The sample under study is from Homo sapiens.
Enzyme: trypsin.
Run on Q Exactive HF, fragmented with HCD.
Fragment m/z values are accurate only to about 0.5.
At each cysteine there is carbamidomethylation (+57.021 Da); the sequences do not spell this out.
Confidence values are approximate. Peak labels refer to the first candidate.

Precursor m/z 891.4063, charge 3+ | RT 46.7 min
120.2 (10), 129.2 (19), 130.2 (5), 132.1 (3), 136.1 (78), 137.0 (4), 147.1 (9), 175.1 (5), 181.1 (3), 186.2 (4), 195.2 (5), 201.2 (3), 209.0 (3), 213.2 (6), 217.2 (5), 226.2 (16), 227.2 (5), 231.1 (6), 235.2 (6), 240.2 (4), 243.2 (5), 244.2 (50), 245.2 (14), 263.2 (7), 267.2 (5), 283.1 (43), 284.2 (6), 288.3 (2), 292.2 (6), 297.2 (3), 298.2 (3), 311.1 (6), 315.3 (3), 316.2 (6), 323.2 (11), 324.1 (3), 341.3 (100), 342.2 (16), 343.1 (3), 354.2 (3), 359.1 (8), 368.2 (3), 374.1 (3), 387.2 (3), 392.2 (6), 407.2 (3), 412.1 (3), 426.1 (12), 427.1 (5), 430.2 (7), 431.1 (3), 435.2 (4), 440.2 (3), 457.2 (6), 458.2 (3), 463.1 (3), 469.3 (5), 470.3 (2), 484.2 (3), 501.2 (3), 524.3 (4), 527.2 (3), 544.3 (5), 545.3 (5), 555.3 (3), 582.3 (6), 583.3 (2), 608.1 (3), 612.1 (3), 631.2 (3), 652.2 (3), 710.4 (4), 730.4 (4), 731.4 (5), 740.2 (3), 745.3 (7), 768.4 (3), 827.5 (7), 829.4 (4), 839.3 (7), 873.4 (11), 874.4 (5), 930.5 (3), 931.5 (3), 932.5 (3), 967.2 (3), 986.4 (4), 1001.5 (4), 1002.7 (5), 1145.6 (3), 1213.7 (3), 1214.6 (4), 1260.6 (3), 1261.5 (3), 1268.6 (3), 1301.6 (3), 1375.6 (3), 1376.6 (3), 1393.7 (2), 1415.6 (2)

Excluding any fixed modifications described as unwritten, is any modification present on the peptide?
No.

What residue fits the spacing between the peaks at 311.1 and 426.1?
With a residue mass of 115.0, aspartate (D) matches the gap of 115.0.

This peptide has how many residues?
Residue count: 22.

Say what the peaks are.
147.1 y1 +K
244.2 y2 +P
341.3 y3 +P
469.3 y4 +K
1213.7 y10
931.5 y15²⁺
311.1 b2 +YF
426.1 b3 +D
555.3 b4 +E
740.2 b6 +NA
730.4 b12²⁺
129.2 y1-H2O
226.2 y2-H2O
323.2 y3-H2O
930.5 y8-NH3
652.2 b5-NH3
283.1 a2
120.2 imm F
136.1 imm Y
427.1 b3 iso1

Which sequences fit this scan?
YFDENAAEDFEKHESVEYKPPK
ID confidence: 99%

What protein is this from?
Ubiquitin carboxyl-terminal hydrolase 15 (USP15, Q9Y4E8), residues 761 to 782.

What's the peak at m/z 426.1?
m/z 426.1 = b3; the first 3 residues (YFD), charge 1+.